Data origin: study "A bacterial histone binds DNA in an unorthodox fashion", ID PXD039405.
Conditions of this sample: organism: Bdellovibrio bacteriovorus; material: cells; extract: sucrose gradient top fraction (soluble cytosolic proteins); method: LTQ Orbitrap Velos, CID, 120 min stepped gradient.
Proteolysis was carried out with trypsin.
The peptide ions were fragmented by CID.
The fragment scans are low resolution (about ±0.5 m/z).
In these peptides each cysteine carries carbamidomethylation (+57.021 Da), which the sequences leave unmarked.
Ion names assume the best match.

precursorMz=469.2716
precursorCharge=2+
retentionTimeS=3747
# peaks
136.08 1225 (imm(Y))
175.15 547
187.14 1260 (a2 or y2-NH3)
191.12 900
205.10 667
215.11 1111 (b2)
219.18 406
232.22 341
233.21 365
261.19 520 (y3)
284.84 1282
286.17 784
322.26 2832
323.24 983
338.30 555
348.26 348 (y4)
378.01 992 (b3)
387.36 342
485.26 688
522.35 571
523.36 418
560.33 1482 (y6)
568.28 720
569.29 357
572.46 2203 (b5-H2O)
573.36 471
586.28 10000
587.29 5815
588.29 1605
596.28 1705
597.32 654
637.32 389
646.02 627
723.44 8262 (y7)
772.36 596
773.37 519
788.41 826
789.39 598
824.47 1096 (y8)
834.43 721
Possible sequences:
  ITYVISGGK - 0.99
Modifications: none
Calculated mass: 936.5280 Da
Precursor mass error: +0.7 ppm
Protein match: Putative disulphide-isomerase (Bd1341, Q6MNB8)
Location: 100-108
Precursor neutral mass: 936.529 Da